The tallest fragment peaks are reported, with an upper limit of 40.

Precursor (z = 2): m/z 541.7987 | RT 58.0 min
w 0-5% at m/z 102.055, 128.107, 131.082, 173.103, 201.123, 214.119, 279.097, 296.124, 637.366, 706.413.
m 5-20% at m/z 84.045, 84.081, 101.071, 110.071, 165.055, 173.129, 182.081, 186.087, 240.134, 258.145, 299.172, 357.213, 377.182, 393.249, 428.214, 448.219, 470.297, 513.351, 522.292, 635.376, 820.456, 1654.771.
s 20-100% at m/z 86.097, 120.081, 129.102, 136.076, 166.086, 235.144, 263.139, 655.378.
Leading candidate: YVNAIEKVF [0.99]
Modifications: none
Formula: C52H79N11O14
Theoretical neutral mass: 1081.5808 Da
Precursor error: +1.9 ppm
Residues the ladder does not order: Y1-V2, K7-V8
Fragment matches: imm. E-H2O = 84.045, imm. K-NH3 = 84.081, imm. L/I = 86.097, imm. E = 102.055, imm. F = 120.081, imm. Y = 136.076, y1 = 166.086, int NA = 186.087, int VN = 214.119, a2 = 235.144, int EK-H2O = 240.134, int EK = 258.145, b2 = 263.139, int NAI = 299.172, int EKV = 357.213, b3 = 377.182, y3 = 393.249, int NAIE = 428.214, b4 = 448.219, int IEKV = 470.297, y4 = 522.292, y5 = 635.376, y6 = 706.413, y7 = 820.456

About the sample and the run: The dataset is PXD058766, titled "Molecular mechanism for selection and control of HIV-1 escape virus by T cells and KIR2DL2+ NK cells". Species listed for the study: Homo sapiens and Human immunodeficiency virus 1. Experimental condition: strain: CD4.221-C*12:02; material: B lymphoblastoid cells; treatment: HIV-1 NL4-3 PolV472A infection; genotype: virus Pol V472A mutant; time: 3 days post infection; extract: HLA class I peptides (W6/32 immunoprecipitation); fraction: odd fraction pool. These are peptides measured without any protease digest. Spectra were acquired on Q Exactive HF.